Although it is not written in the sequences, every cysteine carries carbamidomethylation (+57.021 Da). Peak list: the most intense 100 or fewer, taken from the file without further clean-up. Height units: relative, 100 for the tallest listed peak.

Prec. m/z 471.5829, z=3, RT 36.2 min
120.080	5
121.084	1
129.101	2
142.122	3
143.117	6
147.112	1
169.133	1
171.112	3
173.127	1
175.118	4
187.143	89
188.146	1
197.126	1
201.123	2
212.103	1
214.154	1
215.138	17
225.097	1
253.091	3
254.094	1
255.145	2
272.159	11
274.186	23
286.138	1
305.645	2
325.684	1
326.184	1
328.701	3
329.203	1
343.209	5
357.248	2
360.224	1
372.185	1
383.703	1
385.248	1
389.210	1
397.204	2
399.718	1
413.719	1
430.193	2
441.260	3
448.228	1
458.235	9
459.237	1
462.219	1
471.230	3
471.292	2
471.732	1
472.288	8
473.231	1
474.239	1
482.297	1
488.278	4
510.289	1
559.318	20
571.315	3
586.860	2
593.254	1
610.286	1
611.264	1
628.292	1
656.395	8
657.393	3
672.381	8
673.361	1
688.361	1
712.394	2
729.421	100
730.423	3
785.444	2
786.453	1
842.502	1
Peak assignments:
y1 +R: 175.118
y3 +AP: 343.209
y4 +D: 458.235
y5 +I: 571.315
y7 +LT: 785.444
b2 +LS: 201.123
b4 +DN: 430.193
b6 +PT: 628.292
y2-NH3: 255.145
y3-NH3: 326.184
b6-H2O: 610.286
b6-NH3: 611.264
a2: 173.127
y4 isotope: 459.237
y7 isotope: 786.453
Best hit: LSDNPTLTIDAPR
Estimated probability: 90%
PTMs: none
Chemical formula: C60H101N17O22
Theoretical neutral mass: 1411.7307 Da
Precursor mass error: -2.7 ppm
Matched intensity: 9%
Bond coverage: 7 of 12
Taxon: Caenorhabditis elegans
Neutral mass: 1411.727 Da

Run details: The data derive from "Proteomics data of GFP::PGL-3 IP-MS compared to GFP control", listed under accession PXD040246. The sample under study is from Caenorhabditis elegans. The digesting enzyme was trypsin. How were the spectra acquired? On Orbitrap Exploris 480, using HCD.